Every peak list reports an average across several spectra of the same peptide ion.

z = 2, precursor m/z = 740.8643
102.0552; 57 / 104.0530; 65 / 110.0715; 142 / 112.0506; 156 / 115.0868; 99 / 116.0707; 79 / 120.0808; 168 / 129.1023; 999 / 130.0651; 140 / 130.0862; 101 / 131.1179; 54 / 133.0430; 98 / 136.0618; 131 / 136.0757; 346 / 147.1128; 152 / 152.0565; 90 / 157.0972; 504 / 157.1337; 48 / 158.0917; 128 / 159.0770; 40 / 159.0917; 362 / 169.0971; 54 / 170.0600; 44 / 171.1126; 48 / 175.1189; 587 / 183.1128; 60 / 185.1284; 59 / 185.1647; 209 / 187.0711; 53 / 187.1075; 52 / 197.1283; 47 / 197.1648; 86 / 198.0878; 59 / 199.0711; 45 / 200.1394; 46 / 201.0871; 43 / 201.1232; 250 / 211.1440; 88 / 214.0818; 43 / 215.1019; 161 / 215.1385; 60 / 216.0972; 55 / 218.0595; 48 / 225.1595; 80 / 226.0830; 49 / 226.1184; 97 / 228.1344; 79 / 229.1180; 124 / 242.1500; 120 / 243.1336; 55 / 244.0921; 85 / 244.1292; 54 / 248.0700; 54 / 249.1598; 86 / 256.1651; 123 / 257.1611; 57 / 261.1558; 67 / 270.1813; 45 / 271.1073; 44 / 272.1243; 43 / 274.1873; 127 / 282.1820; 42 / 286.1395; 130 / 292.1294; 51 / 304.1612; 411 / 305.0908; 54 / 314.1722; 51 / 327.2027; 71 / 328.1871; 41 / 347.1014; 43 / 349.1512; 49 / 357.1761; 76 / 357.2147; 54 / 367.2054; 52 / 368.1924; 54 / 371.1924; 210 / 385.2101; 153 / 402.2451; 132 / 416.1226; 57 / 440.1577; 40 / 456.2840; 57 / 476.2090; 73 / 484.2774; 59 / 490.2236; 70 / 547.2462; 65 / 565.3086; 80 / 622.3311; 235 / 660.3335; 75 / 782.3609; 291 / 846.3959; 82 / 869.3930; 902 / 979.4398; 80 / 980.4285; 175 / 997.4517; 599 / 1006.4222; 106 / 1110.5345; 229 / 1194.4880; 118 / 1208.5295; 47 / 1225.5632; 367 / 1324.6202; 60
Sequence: GVVDLQSC(+57.02)GYQVR
Confidence: 0.99
PTMs: carbamidomethylation on C8
Formula: C62H101N19O21S
Theoretical neutral mass: 1479.7140 Da
Bonds covered: 11 of 12
Peaks accounted for:
175.1189	y1
274.1873	y2
402.2451	y3
565.3086	y4
622.3311	y5
782.3609	y6
869.3930	y7
997.4517	y8
1110.5345	y9
1225.5632	y10
1324.6202	y11
157.0972	b2
256.1651	b3
371.1924	b4
484.2774	b5
158.0917	y1-NH3
257.1611	y2-NH3
979.4398	y8-H2O
980.4285	y8-NH3
490.2236	y8-H2O^2
1208.5295	y10-NH3
129.1023	a2
456.2840	a5
187.1075	int. VD-CO
198.0878	int. QS-H2O
200.1394	int. QV-CO
201.1232	int. DL-CO
215.1019	int. VD
216.0972	int. QS
218.0595	int. C(+57.02)G
228.1344	int. QV
229.1180	int. DL
242.1500	int. LQ
248.0700	int. SC(+57.02)
292.1294	int. YQ
305.0908	int. SC(+57.02)G
314.1722	int. VVD
328.1871	int. VDL
349.1512	int. GYQ
357.1761	int. DLQ
133.0430	imm C(cam)
136.0757	imm Y

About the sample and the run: Sample source (organism): Escherichia coli. Fragmentation | HCD.